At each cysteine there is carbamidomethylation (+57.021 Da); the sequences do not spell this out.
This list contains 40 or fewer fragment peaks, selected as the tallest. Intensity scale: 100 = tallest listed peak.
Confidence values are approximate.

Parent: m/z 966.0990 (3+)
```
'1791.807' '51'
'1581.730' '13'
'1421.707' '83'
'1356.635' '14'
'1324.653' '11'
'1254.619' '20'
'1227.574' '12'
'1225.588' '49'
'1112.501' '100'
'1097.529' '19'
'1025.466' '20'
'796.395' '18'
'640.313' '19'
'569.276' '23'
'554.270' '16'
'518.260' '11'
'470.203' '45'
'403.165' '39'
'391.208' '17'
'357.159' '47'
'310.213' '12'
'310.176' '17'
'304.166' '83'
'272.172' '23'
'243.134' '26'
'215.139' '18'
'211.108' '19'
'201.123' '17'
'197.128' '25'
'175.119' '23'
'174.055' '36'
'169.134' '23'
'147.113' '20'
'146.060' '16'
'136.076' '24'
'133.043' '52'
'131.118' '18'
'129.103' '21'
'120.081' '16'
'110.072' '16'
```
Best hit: IW[Trp->Kynurenin]VDIEDDDPNSHCVGESALAVCYK
Confidence: 40%
Ions assigned:
| m/z | ion |
|---|---|
| 110.072 | immonium H |
| 129.103 | y1-H2O+ |
| 133.043 | immonium C(cam) |
| 136.076 | immonium Y |
| 147.113 | y1+ |
| 304.166 | b2+ |
| 310.176 | y2+ |
| 470.203 | y3+ |
| 518.260 | b4+ |
| 569.276 | y4+ |
| 640.313 | y5+ |
| 1097.529 | y10+ |
| 1356.635 | y12+ |
| 1791.807 | y16+ |

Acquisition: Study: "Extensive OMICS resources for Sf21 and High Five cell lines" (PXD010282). The study covers Spodoptera frugiperda and Trichoplusia ni. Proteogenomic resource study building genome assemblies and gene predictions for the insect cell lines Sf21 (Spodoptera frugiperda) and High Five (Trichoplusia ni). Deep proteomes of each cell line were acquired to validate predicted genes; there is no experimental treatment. Conditions of this sample: strain: Sf21; material: cells; extract: tryptic peptides, high pH reversed-phase prefractionated; method: MaxQuant Andromeda peak list, HCD FTMS. The enzyme used for digestion was trypsin. Where isotope peaks gave a fragment's charge, it was converted to its singly charged m/z.